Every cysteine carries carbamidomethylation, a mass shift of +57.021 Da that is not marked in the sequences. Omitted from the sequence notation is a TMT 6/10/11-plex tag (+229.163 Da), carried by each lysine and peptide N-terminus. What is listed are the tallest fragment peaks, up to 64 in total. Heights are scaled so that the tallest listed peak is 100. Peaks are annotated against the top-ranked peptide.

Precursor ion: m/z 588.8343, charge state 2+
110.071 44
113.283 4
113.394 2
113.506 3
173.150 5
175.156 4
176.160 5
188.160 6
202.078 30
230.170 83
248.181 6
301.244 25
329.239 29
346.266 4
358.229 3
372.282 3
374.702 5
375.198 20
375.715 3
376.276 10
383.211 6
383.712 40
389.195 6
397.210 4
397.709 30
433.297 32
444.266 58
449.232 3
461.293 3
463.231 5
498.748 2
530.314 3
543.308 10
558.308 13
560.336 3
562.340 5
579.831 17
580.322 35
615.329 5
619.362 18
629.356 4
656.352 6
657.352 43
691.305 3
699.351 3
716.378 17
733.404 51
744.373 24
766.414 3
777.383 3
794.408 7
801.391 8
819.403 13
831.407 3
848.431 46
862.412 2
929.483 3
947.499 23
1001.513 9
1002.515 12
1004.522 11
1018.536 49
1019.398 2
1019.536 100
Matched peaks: 376.28 -> y1 | 433.30 -> y2 | 562.34 -> y3 | 619.36 -> y4 | 733.40 -> y5 | 848.43 -> y6 | 329.24 -> b1 | 444.27 -> b2 | 558.31 -> b3 | 615.33 -> b4 | 744.37 -> b5 | 801.39 -> b6 | 716.38 -> y5-NH3 | 831.41 -> y6-NH3 | 301.24 -> a1 | 530.31 -> a3 | 579.83 -> parent-H2O++ | 580.32 -> parent-NH3++ | 230.17 -> whole tag
Peptide call: VDNGEGK [confident]
Mods: only the fixed ones
Formula: C44[13C]8H87N11[15N]2O17
Monoisotopic mass: 1175.6552 Da
Precursor error: -1.0 ppm
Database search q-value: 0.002
Measured neutral mass: 1175.654 Da
Residues whose order the peaks leave open: none

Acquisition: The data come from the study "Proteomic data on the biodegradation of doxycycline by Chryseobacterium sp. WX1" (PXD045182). The sample was sourced from Chryseobacterium sp. P567. The sample: strain: WX1; material: cells; time: 24 h; medium: doxycycline degradation medium. Enzyme: trypsin. Spectra from Orbitrap Exploris 480, fragmentation method HCD.